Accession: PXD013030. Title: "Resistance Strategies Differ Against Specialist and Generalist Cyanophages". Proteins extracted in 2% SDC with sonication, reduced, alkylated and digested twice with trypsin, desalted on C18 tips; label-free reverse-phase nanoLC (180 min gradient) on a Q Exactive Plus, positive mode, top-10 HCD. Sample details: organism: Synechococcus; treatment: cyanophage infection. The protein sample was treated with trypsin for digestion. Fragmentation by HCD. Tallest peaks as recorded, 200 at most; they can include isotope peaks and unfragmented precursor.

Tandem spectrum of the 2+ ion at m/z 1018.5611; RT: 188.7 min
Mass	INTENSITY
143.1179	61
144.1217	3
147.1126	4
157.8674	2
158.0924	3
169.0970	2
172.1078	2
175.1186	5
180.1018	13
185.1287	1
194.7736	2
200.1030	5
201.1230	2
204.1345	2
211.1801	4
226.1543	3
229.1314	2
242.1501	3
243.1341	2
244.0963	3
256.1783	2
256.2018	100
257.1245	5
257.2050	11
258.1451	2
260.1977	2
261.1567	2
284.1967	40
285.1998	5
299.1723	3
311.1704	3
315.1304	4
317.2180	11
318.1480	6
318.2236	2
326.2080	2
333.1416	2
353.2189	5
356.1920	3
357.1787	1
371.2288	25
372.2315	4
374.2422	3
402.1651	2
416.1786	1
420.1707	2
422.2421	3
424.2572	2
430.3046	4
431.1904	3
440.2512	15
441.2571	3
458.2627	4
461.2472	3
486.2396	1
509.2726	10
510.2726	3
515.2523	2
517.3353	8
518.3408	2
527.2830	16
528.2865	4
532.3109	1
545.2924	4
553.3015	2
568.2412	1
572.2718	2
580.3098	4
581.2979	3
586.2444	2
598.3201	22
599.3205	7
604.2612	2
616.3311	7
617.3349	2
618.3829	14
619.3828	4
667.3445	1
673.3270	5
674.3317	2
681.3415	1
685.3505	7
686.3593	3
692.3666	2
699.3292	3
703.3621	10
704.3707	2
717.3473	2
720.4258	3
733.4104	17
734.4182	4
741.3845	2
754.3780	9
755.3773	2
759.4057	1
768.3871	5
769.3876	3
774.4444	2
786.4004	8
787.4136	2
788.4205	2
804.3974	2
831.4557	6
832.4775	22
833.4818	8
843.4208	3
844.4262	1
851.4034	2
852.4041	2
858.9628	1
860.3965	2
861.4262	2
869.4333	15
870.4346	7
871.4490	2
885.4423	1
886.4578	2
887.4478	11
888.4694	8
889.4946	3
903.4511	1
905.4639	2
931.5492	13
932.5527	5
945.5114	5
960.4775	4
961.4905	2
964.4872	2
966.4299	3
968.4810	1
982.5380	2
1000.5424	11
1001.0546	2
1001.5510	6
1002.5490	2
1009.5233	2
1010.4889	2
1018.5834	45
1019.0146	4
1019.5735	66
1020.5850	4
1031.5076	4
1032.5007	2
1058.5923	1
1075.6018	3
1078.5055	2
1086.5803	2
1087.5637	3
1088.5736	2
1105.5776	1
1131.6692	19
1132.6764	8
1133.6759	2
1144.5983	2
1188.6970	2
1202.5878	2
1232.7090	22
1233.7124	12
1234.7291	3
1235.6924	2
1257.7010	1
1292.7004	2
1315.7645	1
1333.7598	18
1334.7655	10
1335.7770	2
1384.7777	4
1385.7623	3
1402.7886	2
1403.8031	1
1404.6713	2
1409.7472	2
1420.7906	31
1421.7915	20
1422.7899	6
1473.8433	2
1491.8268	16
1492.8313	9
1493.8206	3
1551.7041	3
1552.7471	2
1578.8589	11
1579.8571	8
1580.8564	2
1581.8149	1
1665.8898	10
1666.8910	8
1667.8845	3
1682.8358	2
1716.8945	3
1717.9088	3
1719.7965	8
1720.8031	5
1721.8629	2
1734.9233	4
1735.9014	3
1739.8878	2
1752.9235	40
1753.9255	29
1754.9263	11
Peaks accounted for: y1 +K at 147.1126, y2 +I at 260.1977, y3 +G at 317.2180, y4 +I at 430.3046, y5 +S at 517.3353, y6 +T at 618.3829, y7 +D at 733.4104, y8 +V at 832.4775, y9 +V at 931.5492, y11 +LS at 1131.6692, y12 +T at 1232.7090, y13 +T at 1333.7598, y14 +S at 1420.7906, y15 +A at 1491.8268, y16 +S at 1578.8589, y17 +S at 1665.8898, y18 +S at 1752.9235, b2 +[+57.0215]-LI at 284.1967, b3 +S at 371.2288, b4 +S at 458.2627, b5 +S at 545.2924, b6 +A at 616.3311, b7 +S at 703.3621, b9 +TT at 905.4639, b11 +LS at 1105.5776, y14-H2O at 1402.7886, y18-H2O at 1734.9233, y18-NH3 at 1735.9014, b3-H2O at 353.2189, b4-H2O at 440.2512, b5-H2O at 527.2830, b6-H2O at 598.3201, b7-H2O at 685.3505, b8-H2O at 786.4004, b9-H2O at 887.4478, b11-H2O at 1087.5637, a1 at 143.1179, a2 at 256.2018, internal-IS at 201.1230, internal-SIG at 258.1451, internal-SSSA at 333.1416, a1 isotope at 144.1217, a2 isotope at 257.2050, b2 isotope at 285.1998, y3 isotope at 318.2236, b3 isotope at 372.2315, b4-H2O isotope at 441.2571, y5 isotope at 518.3408, b5-H2O isotope at 528.2865, b6-H2O isotope at 599.3205, b6 isotope at 617.3349, y6 isotope at 619.3828, b7-H2O isotope at 686.3593, b7 isotope at 704.3707, y7 isotope at 734.4182, y8 isotope at 833.4818, y9 isotope at 932.5527, b11-H2O isotope at 1088.5736, y11 isotope at 1132.6764, y11 2nd isotope at 1133.6759, y12 isotope at 1233.7124, y13 isotope at 1334.7655, y13 2nd isotope at 1335.7770, y14-H2O isotope at 1403.8031, y14 isotope at 1421.7915, y14 2nd isotope at 1422.7899, y15 isotope at 1492.8313, y16 isotope at 1579.8571, y16 2nd isotope at 1580.8564, y17 isotope at 1666.8910, y17 2nd isotope at 1667.8845, y18 isotope at 1753.9255, y18 2nd isotope at 1754.9263
Match: [+57.0215]-LISSSASTTLSVVDTSIGIK (prob. 40%)